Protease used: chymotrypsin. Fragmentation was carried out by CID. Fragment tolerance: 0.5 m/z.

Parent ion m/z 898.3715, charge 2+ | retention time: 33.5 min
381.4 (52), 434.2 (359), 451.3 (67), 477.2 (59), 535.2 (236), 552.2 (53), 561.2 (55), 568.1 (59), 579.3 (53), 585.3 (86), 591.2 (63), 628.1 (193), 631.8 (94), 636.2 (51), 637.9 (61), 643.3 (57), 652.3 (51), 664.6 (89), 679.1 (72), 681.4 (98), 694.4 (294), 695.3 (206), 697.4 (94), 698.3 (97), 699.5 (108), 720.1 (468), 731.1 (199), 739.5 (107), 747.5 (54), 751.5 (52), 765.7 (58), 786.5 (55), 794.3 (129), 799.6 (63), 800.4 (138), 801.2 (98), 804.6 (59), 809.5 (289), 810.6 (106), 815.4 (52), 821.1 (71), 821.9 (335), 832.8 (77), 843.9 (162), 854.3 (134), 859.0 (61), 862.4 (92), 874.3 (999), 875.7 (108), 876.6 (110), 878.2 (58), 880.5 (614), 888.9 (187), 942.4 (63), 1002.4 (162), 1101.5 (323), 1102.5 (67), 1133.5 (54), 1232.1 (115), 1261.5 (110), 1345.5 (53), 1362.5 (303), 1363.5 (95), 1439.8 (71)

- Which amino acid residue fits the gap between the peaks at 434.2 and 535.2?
  Delta = 101.0; match: threonine (T) (residue mass 101.0).

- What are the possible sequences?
  1. C[+57.0215]RC[+57.0215]GPGGGSLVC[+57.0215]TPASC[+57.0215] 0.99

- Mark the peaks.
  434.2: y4
477.2: b3
535.2: y5
794.3: y7
809.5: b16 2+ or y16-H2O 2+
1002.4: b10
1101.5: b11
1102.5: b11 isotope
1261.5: b12
1345.5: b13-NH3
1362.5: b13
1363.5: b13 isotope

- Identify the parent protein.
  IgGFc-binding protein (FCGBP, Q9Y6R7), residues 2032 to 2048.

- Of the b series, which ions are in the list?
  b3, b10, b11, b12 and b13.